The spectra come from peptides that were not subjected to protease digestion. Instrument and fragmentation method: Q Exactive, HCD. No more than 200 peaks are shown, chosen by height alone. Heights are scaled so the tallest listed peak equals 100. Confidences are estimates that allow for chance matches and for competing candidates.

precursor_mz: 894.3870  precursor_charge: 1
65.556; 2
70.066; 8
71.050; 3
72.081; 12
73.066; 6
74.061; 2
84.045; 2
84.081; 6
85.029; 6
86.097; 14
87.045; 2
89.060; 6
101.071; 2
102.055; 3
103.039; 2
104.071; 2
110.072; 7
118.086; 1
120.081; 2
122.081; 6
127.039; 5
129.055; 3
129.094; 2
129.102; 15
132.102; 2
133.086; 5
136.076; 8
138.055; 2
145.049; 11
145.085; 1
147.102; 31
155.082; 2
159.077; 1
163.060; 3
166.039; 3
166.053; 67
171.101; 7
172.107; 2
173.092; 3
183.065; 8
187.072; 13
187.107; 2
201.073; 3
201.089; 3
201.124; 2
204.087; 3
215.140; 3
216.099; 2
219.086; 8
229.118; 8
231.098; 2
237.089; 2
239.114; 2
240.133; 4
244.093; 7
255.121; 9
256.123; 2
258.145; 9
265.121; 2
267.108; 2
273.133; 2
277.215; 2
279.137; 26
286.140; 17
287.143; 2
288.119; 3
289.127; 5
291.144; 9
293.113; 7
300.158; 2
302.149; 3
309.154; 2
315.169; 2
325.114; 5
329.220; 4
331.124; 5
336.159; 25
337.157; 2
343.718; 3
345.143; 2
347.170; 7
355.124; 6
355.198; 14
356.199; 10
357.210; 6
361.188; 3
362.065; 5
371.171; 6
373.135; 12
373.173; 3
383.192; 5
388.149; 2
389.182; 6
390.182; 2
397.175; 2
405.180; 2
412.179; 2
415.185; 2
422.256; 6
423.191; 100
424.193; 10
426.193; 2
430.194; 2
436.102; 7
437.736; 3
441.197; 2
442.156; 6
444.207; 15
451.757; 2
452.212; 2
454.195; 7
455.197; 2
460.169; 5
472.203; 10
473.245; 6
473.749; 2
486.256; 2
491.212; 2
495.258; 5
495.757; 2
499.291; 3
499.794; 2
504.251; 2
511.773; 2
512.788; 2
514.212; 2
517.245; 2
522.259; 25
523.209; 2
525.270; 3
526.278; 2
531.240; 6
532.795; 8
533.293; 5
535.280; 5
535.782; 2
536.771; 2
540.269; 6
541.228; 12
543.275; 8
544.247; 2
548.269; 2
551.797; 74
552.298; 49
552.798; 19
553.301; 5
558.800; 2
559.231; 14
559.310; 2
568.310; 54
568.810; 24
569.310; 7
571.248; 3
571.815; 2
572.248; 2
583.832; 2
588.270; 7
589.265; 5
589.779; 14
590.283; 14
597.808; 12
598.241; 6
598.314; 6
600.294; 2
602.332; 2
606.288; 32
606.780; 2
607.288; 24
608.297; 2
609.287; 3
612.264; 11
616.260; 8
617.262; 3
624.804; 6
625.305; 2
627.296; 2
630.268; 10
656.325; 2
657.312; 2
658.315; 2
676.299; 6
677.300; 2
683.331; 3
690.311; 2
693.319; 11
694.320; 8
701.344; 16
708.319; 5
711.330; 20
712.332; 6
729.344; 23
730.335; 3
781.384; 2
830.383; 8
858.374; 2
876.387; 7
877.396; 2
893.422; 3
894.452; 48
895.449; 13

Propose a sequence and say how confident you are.
1. GEGEVSGLM(ox) (99%)

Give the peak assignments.
y4 423.19 | y1 166.05 | y2 279.14 | y5 522.26 | y3 336.16 | b8 729.34 | b8-H2O 711.33 | int GEV 286.14 | a8 701.34 | a5 444.21 | immonium L/I 86.10 | b6 559.23 | b2 187.07 | b4 373.14 | immonium V 72.08 | b6-H2O 541.23 | y4 M+1 424.19 | b5 472.20 | int SGL 258.15 | precursor-CH4SO 830.38 | b7 616.26 | b3 244.09 | b5-H2O 454.20 | a6 531.24 | b4-H2O 355.12 | int VSGL 357.21 | b8-H2O M+1 712.33 | b7-H2O 598.24 | y7 708.32 | int SGL-H2O 240.13 | int GEVS 373.17 | y2-CH4SO 215.14 | immonium E 102.06 | b7 M+1 617.26 | y5-H2O 504.25 | y4-H2O 405.18 | int GEV M+1 287.14 | int EGEV 415.19 | y7-H2O 690.31 | a3 216.10 | a4 345.14 | b5-H2O M+1 455.20 | immonium E-H2O 84.05 | a2 159.08

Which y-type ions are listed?
y1, y2, y3, y4, y5 and y7.

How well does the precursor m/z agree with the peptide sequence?
m/z (calc) = 894.3873; error = -0.4 ppm.